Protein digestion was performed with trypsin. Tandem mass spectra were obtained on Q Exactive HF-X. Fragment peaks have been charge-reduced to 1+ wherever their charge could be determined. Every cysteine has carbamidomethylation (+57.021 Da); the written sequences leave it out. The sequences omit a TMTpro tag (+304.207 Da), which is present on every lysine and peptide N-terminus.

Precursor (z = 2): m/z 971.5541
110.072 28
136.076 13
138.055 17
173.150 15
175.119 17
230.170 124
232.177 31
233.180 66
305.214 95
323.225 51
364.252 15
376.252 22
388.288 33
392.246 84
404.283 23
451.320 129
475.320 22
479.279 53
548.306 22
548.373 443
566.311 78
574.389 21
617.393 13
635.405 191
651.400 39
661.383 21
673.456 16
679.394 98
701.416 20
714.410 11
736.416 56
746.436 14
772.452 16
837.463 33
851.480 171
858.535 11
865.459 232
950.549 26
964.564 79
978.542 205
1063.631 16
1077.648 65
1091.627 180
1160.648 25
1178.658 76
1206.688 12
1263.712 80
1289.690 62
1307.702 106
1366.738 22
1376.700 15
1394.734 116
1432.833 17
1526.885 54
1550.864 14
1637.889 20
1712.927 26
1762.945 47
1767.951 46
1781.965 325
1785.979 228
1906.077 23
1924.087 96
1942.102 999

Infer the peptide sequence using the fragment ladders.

The precursor at m/z 971.5541, charge 2+, has a neutral mass of 1941.094 Da.

y ladder from the C-terminus, baseline water + proton = 19.018:
y1 451.320: +432.302 = K(+304.21)
y2 548.373: +97.053 = P
y3 635.405: +87.032 = S
y5 851.480: +216.075 = possibly D + T, or E + S
y6 964.564: +113.084 = L/I
y7 1077.648: +113.084 = L/I
y8 1206.688: +129.040 = E
y9 1263.712: +57.024 = G
y? 1550.864: +287.152 = possibly M + R
Intact peptide (MH+) less the final y ion: 391.24 = S with the terminal +304.21

b ions, from the N-terminus, starting at a proton (1.007):
b1 392.246: +391.239 = S with the terminal +304.21
b2 479.279: +87.033 = S
b3 566.311: +87.032 = S
b4 679.394: +113.083 = L/I
b5 736.416: +57.022 = G
b6 865.459: +129.043 = E
b7 978.542: +113.083 = L/I
b8 1091.627: +113.085 = L/I
b9 1178.658: +87.031 = S
b10 1307.702: +129.044 = E
b11 1394.734: +87.032 = S
Last b -> MH+ - H2O (whole peptide): 529.36 = possibly K(+304.21) + P

The spectrum is assigned to SSSLGELLSESPK, calculated mass 1941.092 Da. The mass differences alone cannot distinguish L from I.

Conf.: very strong, 99%
Peak assignments: y1+ = 451.32, y2+ = 548.37, y3+ = 635.41, y5+ = 851.48, y6+ = 964.56, y7+ = 1077.65, y8+ = 1206.69, y9+ = 1263.71, y12+ = 1550.86, b1+ = 392.25, b2+ = 479.28, b3+ = 566.31, b4+ = 679.39, b5+ = 736.42, b6+ = 865.46, b7+ = 978.54, b8+ = 1091.63, b9+ = 1178.66, b10+ = 1307.70, b11+ = 1394.73, y3-H2O+ = 617.39, y4-H2O+ = 746.44, b3-H2O+ = 548.31, b4-H2O+ = 661.38, b9-H2O+ = 1160.65, b10-H2O+ = 1289.69, a1+ = 364.25, a4+ = 651.40, a6+ = 837.46, a7+ = 950.55, a8+ = 1063.63, a11+ = 1366.74, precursor+ = 1942.10, whole tag = 305.21